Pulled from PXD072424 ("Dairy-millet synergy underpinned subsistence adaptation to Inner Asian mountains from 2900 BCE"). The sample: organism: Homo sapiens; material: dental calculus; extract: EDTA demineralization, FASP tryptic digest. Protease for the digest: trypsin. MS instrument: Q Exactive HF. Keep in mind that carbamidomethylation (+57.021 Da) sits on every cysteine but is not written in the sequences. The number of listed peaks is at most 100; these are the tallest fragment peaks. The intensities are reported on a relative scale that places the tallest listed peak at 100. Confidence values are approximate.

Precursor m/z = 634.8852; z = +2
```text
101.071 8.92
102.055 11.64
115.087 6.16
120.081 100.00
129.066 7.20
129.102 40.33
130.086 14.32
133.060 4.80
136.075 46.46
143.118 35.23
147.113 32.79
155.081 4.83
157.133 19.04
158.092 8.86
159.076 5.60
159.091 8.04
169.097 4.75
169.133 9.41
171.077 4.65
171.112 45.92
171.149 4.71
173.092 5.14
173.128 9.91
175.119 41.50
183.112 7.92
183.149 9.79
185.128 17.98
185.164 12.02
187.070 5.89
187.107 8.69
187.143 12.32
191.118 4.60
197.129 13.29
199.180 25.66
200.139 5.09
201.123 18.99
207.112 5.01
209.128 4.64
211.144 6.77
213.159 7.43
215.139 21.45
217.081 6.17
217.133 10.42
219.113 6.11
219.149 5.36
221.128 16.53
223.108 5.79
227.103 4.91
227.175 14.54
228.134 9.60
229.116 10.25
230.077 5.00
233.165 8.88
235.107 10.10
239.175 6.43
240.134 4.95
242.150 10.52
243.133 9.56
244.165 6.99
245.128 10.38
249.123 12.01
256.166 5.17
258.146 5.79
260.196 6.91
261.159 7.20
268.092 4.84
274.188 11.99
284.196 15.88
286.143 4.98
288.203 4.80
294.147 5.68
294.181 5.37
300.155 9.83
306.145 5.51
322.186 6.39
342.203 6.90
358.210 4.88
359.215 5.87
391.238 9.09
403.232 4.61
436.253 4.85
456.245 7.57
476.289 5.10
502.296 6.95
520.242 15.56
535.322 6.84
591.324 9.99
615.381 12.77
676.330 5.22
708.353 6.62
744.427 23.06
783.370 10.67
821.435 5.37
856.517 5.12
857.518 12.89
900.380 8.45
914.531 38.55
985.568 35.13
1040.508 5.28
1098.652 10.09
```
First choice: VALAGLEIVEVR (0.99)
Modifications: none | Monoisotopic mass: 1267.7500 Da | Backbone bonds with an ion: 10 of 11 | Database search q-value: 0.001 | Neutral mass: 1267.756 Da | Order not shown by the fragments: V1-A2
Fragment matches:
mz,ion
175.119,y1
274.188,y2
403.232,y3
502.296,y4
615.381,y5
744.427,y6
857.518,y7
914.531,y8
985.568,y9
1098.652,y10
171.112,b2
284.196,b3
158.092,y1-NH3
143.118,a2
242.150,int LAG
256.166,int ALA
300.155,int GLE
342.203,int EIV
102.055,imm. E